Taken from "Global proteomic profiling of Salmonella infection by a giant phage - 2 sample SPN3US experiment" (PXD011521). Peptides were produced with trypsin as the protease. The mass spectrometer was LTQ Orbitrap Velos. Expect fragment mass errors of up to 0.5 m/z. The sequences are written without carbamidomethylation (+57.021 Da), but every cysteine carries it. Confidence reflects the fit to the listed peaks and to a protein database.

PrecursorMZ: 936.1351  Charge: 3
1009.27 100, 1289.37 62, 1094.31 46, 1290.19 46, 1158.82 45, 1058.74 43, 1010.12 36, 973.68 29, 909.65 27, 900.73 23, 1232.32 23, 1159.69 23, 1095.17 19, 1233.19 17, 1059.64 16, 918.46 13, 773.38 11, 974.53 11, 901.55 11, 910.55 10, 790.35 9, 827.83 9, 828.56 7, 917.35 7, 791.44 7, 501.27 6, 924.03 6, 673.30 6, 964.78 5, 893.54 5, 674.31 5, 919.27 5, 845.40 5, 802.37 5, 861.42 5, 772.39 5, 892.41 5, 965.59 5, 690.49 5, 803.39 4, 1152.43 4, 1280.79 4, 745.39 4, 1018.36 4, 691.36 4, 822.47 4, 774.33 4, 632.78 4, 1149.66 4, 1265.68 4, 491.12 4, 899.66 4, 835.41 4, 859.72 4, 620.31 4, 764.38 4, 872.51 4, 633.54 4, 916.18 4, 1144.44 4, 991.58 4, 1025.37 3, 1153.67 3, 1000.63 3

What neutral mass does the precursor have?
2805.383 Da, where the mass equals 3 times (m/z − 1.00728).

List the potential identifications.
TQNFEAVAQYQFDFGLRPSIAYLK 99%

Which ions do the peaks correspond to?
- 690.49: y12^2
- 827.83: y14^2
- 909.65: y15^2
- 973.68: y16^2
- 1009.27: y17^2
- 1058.74: y18^2
- 1094.31: y19^2
- 1158.82: y20^2
- 1232.32: y21^2
- 1289.37: y22^2
- 491.12: b4
- 620.31: b5
- 790.35: b7
- 861.42: b8
- 1152.43: b10
- 845.40: b14^2
- 900.73: y15-H2O^2
- 773.38: b7-NH3 or y7-H2O

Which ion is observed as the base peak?
m/z 1009.27 is labelled y17^2, which refers to the last 17 residues (AQYQFDFGLRPSIAYLK), charge 2+.